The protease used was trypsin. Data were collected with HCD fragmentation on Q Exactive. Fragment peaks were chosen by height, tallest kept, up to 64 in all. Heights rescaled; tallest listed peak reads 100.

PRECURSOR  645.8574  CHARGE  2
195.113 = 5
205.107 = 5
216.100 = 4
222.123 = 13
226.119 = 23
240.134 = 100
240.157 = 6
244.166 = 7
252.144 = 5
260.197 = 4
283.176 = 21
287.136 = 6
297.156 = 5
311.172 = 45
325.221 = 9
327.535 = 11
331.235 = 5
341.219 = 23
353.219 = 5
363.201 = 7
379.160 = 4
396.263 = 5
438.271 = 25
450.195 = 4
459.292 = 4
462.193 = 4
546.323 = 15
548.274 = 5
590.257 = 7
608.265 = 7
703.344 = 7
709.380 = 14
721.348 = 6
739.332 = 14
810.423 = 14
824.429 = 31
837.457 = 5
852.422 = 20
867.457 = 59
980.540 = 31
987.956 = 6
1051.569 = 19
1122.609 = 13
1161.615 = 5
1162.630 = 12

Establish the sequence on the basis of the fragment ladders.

The precursor ion (m/z 645.8574, charge 2+) has a neutral mass of 1289.700 Da.

The y series goes from the C-terminus, and its starting value is water plus a proton (19.018):
y2 260.197: +241.179 = a gap that could be K + L/I
y3 331.235: +71.038 = A
y4 459.292: +128.057 = Q
y5 546.323: +87.031 = S
y6 709.380: +163.057 = Y
y7 810.423: +101.043 = T
y8 867.457: +57.034 = G
y9 980.540: +113.083 = L/I
y10 1051.569: +71.029 = A
y11 1122.609: +71.040 = A
Gap between the last y ion and the whole peptide (MH+): 168.10 = a gap that could be A + P

Reading from the N-terminal end, the b series starts at a proton (1.007):
b(n) 240.134: +239.127 = a gap (residues unknown)
b(n) 311.172: +71.038 = A

Partial sequence: <gap 168.10>AALGTYSQA<gap 241.179>. L is written for L/I.

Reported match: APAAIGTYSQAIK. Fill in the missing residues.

- AP: calculated 168.090, observed 168.10
- IK: calculated 241.179, observed 241.179
The whole peptide comes to 1289.698 Da, against 1289.700 measured.

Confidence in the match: 0.99
Annotated peaks: 216.10 -> internal-SQ | 222.12 -> b3-H2O | 240.13 -> b3 | 260.20 -> y2 | 283.18 -> a4 | 287.14 -> internal-SQA | 311.17 -> b4 | 331.24 -> y3 | 353.22 -> internal-PAAI | 379.16 -> internal-YSQ | 450.20 -> internal-YSQA | 459.29 -> y4 | 546.32 -> y5 | 709.38 -> y6 | 810.42 -> y7 | 867.46 -> y8 | 980.54 -> y9 | 1051.57 -> y10 | 1122.61 -> y11